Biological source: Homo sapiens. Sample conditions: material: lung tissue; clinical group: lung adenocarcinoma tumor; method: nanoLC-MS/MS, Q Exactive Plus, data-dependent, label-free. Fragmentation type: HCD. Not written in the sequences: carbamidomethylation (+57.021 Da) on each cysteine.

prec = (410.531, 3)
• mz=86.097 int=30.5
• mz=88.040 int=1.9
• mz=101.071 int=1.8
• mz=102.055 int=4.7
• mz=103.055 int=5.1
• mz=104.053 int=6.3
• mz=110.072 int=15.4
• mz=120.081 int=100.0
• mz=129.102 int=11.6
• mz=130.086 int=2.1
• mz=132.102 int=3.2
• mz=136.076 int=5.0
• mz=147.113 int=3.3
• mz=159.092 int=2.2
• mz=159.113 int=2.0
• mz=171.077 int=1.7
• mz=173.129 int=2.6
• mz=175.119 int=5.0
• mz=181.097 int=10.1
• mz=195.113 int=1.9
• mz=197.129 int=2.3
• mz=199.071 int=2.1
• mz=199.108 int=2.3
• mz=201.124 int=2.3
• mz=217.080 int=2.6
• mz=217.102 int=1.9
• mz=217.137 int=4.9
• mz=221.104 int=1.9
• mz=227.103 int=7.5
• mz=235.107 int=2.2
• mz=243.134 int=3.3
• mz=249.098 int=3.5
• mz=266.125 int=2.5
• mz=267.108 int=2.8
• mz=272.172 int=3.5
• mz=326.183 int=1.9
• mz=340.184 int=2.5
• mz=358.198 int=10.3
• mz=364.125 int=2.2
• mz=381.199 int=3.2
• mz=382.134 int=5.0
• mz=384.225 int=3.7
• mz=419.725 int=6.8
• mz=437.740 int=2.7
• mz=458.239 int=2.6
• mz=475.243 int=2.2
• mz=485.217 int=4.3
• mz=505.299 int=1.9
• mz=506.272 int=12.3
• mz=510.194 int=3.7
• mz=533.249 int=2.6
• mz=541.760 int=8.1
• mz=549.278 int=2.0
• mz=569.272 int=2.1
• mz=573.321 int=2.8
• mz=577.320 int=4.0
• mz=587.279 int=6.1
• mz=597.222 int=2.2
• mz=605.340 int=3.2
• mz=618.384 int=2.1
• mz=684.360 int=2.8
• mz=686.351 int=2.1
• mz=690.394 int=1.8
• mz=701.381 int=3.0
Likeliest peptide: FDEHQSKPEI
Estimated probability: 0.99
Modified residues: none
Formula: C54H80N14O19
Backbone bonds with an ion: 6 of 9
Source protein: Collagen alpha-3(VI) chain (COL6A3, P12111)
Observed mass: 1228.571 Da
Fragment assignments:
132.102,y1
358.198,y3
573.321,y5
701.381,y6
419.725,y7++
541.760,y9++
243.134,y2-H2O
340.184,y3-H2O
684.360,y6-NH3
475.243,y8-H2O++
533.249,y9-NH3++
235.107,a2
199.108,internal PE-CO
227.103,internal PE
249.098,internal EH-H2O
266.125,internal HQ
267.108,internal EH
364.125,internal DEH-H2O
382.134,internal DEH
510.194,internal DEHQ
86.097,L/I immonium
88.040,D immonium
101.071,Q immonium
102.055,E immonium
110.072,H immonium
120.081,F immonium